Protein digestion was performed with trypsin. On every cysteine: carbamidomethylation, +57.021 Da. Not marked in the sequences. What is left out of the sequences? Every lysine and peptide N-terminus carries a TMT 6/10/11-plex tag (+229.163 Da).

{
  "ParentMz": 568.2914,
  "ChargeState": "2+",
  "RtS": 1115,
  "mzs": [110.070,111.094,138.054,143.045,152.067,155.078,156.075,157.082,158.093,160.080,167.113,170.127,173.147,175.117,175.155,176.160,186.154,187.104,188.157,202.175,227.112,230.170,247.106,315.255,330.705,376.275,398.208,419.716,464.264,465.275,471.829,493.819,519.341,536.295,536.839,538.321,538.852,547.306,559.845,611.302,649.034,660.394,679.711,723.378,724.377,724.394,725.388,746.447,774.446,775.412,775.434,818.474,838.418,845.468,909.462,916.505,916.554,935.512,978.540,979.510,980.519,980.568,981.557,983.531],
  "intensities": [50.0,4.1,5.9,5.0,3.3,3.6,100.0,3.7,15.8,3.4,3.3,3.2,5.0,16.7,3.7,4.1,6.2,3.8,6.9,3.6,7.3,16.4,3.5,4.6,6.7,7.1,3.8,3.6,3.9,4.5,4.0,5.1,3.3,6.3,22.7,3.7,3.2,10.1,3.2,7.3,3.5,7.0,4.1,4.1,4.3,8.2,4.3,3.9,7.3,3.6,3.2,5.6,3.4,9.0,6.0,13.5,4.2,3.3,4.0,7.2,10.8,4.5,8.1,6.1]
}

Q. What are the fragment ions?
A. 156.08 -> y1 | 227.11 -> y2 | 464.26 -> b2 | 611.30 -> b3 | 724.39 -> b4 | 838.42 -> b5 | 909.46 -> b6 | 980.52 -> b7 | 547.31 -> b3-CH4SO | 845.47 -> b6-CH4SO | 916.51 -> b7-CH4SO | 110.07 -> imm(H) | 230.17 -> whole tag

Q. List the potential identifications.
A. YAM[Oxidation]LNAAH (confidence 0.99)

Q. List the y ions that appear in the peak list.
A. y1 and y2.

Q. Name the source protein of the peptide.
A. Heat shock protein 70E (HaLaN_10681, A0A699YWK3, Haematococcus lacustris), residues 156 to 163 (not unique: other genes encoding it, 1).